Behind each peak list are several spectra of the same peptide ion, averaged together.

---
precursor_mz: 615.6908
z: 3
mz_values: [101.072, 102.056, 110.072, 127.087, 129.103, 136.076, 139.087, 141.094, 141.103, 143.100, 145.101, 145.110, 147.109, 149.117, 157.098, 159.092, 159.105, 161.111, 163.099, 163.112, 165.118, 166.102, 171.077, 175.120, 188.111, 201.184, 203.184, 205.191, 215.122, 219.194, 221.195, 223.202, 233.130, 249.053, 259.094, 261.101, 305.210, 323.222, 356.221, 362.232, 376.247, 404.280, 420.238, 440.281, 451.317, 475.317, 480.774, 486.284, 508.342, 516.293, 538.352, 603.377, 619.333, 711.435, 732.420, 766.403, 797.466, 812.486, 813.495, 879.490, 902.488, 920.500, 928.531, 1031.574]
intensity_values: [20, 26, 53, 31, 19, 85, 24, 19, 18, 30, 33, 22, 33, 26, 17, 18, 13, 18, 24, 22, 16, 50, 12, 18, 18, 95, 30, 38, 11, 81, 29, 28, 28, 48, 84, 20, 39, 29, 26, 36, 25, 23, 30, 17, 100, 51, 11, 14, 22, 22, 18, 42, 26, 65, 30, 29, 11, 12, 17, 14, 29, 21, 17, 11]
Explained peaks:
451.317,y1
711.435,y3
356.221,y3^2
812.486,y4
362.232,b1
475.317,b2
603.377,b3
732.420,b4
920.500,b6
902.488,b6-18
101.072,imm. Q
102.056,imm. E
136.076,imm. Y
305.210,whole tag
Top hit: [+304.2054]-GLQETSLTPYK[+304.2054] (firm)
PTMs: an iTRAQ 8-plex tag on the N-terminus and an iTRAQ 8-plex tag on K11
Explained intensity: 30%
Source protein: Transcriptional regulatory protein RstA (rstA, P52108)

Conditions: Sample organism: Escherichia coli. Spectra were acquired by HCD fragmentation.